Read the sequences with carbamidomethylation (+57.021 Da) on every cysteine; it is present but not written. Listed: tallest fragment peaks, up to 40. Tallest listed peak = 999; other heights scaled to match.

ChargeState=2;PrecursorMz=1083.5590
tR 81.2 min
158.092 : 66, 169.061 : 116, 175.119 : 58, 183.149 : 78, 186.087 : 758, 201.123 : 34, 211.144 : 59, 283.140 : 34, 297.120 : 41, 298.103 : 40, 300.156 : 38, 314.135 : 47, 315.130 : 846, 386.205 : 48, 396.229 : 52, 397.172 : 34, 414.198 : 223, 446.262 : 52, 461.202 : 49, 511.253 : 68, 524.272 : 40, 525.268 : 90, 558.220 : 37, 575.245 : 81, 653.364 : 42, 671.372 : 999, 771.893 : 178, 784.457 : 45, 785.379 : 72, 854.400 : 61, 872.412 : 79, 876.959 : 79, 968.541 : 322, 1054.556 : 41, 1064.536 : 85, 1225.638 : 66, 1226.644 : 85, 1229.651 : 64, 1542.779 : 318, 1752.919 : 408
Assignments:
671.372	y6
315.130	b3
186.087	b2
1752.919	y16
968.541	y9
1542.779	y14
414.198	b4
771.893	y14(2+)
169.061	b2-NH3
525.268	internal PQGLE
575.245	internal PSEFN
876.959	y16(2+)
183.149	internal PL-CO
511.253	b5
158.092	a2
1229.651	y11
211.144	internal PL
446.262	y4
461.202	internal PSEF
386.205	a4
314.135	internal PSE
784.457	y7
653.364	y6-H2O
297.120	b3-H2O
298.103	b3-NH3
524.272	internal PLPSE
300.156	internal AEV
283.140	internal PQG
201.123	internal SI
397.172	b4-NH3
Plausible peptides:
* NAEVPLPSEFNPSIPQGLEK: 0.99
PTMs: none; Matched intensity: 89%; Bonds covered: 10 of 19; Organism: Myxococcus xanthus; Measured neutral mass: 2165.103 Da; Order not fixed by the main ion series: N1-A2, P7-E9, F10-N11, P12-S13, P15-Q16, G17-K20

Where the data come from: Sample organism: Myxococcus xanthus DK 1622. Sample conditions: strain: DK1622 derivative. The peptides result from digestion with trypsin. Data were collected on Q Exactive.